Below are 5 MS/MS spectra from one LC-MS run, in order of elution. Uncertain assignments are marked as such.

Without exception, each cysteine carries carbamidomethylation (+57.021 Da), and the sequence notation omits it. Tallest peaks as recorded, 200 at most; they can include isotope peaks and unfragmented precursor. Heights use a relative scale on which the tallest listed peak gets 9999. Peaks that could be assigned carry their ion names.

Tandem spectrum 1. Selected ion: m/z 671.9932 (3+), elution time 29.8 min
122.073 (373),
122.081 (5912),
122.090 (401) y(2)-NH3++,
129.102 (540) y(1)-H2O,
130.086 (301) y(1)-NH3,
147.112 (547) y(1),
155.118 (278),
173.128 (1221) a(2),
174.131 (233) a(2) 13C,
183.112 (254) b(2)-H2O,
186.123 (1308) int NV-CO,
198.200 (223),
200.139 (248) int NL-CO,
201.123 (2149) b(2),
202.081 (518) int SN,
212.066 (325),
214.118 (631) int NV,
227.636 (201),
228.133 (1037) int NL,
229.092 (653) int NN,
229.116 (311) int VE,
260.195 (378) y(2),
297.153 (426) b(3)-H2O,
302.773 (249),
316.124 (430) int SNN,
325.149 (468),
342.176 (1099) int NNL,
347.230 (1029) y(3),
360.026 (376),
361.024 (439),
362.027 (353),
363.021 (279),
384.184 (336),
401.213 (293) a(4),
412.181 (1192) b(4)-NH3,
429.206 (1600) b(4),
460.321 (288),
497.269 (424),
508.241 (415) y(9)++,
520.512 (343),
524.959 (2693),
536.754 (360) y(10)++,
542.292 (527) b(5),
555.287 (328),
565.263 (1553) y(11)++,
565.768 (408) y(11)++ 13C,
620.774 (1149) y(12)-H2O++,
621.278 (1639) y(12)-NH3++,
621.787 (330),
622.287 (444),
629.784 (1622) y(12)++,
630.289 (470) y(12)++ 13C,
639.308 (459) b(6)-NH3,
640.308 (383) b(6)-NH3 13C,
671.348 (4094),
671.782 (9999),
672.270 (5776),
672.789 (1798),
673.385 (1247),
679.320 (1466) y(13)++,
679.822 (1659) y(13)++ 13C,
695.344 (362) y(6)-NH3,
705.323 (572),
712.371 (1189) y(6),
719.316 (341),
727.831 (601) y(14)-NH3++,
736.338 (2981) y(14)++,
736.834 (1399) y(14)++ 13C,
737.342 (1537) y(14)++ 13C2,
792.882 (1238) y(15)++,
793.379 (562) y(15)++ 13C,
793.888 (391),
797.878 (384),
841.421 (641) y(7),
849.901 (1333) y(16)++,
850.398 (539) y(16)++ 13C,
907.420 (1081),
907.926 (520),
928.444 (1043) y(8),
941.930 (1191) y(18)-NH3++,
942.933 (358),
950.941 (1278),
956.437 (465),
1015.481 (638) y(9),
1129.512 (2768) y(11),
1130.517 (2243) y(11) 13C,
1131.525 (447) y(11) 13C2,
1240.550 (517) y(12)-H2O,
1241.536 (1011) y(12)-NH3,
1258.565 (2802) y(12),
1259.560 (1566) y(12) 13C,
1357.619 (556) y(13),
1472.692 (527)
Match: LSNNLNVEGGSSENNHSIK as its M+1 isotope
Confidence: 0.90
Elemental formula: C81H133N27O33 | Monoisotopic mass: 2011.9559 Da | Explained intensity: 56% | Order taken from the database: L1-S2, N14-H16

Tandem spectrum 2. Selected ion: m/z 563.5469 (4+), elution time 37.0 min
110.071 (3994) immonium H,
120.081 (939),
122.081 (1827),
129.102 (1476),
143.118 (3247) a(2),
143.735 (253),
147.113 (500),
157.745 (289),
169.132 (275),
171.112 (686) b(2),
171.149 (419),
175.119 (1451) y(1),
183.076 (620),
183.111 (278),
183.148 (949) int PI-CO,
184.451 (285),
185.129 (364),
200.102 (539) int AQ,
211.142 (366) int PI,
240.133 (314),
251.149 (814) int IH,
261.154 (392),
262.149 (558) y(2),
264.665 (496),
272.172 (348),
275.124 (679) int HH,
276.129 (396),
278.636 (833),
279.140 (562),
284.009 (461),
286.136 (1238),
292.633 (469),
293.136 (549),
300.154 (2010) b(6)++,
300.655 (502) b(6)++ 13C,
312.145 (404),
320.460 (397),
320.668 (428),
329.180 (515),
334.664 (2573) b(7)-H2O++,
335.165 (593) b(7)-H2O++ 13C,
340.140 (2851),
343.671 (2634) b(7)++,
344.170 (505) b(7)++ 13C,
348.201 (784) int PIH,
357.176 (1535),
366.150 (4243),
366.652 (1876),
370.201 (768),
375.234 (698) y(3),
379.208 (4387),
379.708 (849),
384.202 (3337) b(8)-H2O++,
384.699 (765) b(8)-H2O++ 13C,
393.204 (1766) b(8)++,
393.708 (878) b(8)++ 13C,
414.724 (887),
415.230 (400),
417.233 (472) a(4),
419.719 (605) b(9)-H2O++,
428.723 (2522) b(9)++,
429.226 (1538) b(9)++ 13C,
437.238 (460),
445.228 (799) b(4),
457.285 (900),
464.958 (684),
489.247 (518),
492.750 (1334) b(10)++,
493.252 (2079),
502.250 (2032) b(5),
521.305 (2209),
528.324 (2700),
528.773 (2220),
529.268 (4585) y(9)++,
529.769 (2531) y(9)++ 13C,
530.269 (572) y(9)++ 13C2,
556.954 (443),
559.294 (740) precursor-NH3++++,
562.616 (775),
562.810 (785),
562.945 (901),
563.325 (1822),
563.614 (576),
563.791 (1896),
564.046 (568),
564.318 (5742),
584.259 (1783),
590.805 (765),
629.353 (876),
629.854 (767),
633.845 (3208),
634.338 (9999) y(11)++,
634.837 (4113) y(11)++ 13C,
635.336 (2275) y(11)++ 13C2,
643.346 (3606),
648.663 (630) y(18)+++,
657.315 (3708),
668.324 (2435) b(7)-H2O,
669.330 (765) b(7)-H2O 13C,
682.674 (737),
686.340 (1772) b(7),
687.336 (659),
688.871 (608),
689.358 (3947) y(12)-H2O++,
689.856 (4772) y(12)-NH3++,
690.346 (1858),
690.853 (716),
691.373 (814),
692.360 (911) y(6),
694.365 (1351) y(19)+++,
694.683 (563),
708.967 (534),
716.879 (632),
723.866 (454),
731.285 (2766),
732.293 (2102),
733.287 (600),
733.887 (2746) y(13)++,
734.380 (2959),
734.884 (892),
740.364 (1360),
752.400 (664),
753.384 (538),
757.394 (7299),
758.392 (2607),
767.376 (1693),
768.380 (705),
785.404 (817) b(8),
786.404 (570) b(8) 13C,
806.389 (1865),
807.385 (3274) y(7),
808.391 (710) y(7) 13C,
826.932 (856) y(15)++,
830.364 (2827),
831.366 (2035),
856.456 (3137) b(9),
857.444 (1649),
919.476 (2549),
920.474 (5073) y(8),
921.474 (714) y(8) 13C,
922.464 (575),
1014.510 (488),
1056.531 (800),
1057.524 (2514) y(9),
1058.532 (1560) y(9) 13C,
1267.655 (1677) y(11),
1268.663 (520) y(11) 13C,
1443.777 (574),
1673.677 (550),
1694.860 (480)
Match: GIHHGPSVAQPIHLDSTQ[+0.9840]LSR
Confidence: 0.98
Elemental formula: C97H155N31O31 | Monoisotopic mass: 2250.1505 Da | Explained intensity: 47% | Order taken from the database: G1-I2, P11-I12, S16-Q18

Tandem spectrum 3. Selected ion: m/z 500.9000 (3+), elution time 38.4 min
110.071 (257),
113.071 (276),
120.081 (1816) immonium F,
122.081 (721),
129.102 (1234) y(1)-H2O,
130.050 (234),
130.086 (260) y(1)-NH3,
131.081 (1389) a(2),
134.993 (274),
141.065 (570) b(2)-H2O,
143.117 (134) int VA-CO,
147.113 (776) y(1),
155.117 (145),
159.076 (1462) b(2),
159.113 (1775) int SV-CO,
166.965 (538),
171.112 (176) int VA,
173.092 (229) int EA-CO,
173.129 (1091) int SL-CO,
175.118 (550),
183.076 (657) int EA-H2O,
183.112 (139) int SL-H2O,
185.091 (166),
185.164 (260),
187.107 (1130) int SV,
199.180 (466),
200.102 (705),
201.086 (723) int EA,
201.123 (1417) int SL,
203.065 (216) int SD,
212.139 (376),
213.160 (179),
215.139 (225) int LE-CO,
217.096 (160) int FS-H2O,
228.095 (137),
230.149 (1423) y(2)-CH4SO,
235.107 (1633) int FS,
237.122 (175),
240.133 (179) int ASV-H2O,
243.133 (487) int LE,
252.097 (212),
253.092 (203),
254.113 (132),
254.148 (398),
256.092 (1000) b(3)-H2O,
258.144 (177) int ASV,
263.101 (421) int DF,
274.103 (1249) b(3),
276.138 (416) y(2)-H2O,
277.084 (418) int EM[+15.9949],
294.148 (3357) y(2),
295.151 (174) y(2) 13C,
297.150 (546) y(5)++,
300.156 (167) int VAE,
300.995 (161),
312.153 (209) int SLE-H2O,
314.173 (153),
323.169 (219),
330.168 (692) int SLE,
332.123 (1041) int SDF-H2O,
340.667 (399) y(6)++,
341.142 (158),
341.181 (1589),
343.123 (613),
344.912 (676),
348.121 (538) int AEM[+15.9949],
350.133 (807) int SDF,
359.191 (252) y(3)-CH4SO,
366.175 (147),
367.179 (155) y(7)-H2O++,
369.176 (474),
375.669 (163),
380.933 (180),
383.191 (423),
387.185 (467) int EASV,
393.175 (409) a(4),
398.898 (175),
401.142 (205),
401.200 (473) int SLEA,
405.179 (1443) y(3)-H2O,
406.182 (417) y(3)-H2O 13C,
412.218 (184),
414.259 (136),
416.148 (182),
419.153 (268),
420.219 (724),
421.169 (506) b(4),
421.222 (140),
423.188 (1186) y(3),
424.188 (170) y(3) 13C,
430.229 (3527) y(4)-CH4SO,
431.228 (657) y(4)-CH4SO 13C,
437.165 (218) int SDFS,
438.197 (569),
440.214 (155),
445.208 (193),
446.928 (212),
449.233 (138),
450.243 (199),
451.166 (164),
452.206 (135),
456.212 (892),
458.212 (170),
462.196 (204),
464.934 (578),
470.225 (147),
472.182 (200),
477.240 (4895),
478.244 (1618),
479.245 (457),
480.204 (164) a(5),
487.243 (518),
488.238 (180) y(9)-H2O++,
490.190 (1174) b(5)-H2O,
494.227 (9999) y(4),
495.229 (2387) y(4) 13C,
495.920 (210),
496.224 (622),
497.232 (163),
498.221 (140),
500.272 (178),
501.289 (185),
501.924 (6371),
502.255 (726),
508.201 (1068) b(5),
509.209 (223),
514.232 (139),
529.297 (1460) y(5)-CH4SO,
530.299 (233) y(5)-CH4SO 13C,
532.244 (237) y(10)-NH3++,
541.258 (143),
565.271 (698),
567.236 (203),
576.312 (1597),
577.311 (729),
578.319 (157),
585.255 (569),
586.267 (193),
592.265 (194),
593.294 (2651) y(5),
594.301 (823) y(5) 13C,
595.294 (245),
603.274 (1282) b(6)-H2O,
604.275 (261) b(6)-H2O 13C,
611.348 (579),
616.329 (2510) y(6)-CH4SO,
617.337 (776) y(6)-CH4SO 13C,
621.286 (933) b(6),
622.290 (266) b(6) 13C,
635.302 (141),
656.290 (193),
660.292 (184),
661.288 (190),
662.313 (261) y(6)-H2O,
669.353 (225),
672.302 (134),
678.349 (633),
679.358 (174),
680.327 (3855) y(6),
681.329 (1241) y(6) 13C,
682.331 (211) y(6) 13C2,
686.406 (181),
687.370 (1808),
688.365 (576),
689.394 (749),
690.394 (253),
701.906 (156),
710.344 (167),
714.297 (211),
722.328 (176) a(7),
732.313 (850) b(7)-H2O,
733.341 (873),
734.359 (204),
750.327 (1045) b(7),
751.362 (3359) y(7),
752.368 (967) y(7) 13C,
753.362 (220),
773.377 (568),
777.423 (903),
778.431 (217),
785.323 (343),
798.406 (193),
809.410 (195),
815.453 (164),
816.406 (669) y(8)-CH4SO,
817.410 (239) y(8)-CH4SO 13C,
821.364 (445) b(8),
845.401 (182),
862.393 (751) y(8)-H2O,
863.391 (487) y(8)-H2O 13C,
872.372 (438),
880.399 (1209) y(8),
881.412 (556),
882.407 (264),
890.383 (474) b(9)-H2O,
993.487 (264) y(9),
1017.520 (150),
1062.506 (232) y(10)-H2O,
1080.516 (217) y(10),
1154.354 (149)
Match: ASDFSLEASVAEM[+15.9949]K
Confidence: 0.99
Elemental formula: C63H101N15O25S | Monoisotopic mass: 1499.6814 Da | Explained intensity: 62% | Order taken from the database: A1-S2

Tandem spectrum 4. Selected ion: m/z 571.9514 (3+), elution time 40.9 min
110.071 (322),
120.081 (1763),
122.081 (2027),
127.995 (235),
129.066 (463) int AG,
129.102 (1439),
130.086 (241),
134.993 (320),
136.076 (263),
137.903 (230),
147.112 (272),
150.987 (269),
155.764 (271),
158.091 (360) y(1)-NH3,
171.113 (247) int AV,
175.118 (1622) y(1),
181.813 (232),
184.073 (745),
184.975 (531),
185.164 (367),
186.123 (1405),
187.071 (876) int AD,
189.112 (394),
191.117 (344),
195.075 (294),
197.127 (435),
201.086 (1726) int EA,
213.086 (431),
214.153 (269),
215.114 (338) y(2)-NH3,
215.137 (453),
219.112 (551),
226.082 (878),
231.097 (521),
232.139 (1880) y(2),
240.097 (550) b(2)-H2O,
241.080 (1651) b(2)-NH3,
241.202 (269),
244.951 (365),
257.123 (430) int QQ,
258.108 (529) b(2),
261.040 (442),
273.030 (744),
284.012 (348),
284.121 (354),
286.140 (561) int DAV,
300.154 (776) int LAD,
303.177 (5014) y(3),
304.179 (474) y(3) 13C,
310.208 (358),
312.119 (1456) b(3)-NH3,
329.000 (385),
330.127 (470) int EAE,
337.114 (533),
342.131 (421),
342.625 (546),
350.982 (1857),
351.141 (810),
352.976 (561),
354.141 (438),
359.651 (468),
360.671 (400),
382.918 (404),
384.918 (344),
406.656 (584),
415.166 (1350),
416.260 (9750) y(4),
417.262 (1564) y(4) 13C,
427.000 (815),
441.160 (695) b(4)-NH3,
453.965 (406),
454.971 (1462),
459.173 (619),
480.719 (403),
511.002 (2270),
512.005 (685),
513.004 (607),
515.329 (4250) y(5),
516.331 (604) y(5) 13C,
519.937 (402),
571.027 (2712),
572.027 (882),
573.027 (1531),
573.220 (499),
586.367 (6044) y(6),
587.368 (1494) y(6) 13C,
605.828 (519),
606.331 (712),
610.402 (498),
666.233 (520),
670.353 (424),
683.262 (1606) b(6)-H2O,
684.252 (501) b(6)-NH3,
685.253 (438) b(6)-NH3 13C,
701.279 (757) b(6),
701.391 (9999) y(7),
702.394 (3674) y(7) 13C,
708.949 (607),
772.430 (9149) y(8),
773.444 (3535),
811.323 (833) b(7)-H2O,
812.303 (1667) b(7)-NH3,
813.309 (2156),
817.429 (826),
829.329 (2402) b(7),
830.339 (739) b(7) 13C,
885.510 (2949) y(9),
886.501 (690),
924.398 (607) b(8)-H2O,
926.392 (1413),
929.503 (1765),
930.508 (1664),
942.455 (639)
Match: QEAEN[+0.9840]QQLADAVLAGR
Confidence: 0.55
Other contenders: Q[+0.9840]EAENQQLADAVLAGR (0.25); QEAENQ[+0.9840]QLADAVLAGR (0.15)
Too few site-determining ions to place the modification firmly.

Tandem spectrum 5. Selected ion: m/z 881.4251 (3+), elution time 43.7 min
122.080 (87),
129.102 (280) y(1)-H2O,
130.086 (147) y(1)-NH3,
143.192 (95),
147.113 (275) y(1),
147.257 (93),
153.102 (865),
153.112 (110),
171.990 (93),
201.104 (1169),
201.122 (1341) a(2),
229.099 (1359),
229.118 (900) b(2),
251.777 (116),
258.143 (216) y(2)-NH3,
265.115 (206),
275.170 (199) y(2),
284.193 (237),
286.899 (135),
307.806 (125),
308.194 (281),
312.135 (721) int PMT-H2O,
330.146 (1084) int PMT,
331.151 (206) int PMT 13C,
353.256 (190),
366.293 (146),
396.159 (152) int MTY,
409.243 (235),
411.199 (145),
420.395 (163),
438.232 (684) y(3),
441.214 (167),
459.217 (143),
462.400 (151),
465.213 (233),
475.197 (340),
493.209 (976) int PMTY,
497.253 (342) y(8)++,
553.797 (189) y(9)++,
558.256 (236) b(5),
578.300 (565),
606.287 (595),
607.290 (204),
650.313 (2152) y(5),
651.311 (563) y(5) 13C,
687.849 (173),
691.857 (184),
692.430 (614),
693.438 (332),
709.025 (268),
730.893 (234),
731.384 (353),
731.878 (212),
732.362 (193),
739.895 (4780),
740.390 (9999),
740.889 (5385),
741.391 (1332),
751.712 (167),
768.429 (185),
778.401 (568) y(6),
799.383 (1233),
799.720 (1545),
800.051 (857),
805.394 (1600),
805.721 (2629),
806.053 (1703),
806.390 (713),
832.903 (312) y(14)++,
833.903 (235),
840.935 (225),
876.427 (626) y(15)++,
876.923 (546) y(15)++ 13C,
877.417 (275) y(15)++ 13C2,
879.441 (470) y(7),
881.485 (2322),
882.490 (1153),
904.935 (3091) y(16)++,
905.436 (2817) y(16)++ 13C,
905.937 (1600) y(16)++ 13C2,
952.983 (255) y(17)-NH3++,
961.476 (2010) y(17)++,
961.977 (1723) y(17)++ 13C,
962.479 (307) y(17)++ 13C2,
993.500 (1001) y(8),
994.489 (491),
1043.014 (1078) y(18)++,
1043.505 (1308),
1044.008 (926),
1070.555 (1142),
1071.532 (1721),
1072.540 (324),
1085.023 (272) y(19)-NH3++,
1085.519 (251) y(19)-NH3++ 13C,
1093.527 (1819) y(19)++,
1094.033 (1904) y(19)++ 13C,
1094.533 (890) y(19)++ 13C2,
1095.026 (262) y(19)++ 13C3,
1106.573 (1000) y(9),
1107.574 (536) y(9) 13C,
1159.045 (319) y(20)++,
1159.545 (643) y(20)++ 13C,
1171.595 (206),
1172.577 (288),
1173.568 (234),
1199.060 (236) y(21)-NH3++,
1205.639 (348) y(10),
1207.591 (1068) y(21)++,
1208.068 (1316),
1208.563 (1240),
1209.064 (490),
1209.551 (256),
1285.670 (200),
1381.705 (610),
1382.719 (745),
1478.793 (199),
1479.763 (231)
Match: VEPMTYLGSSQN[+0.9840]EVLNTKPDYQK
Confidence: 0.60
Other contenders: VEPMTYLGSSQ[+0.9840]NEVLNTKPDYQK (0.40)
Too few site-determining ions to place the modification firmly.

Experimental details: Sampled organism(s): Homo sapiens. Proteolytic enzyme: trypsin. Precursors were fragmented using HCD.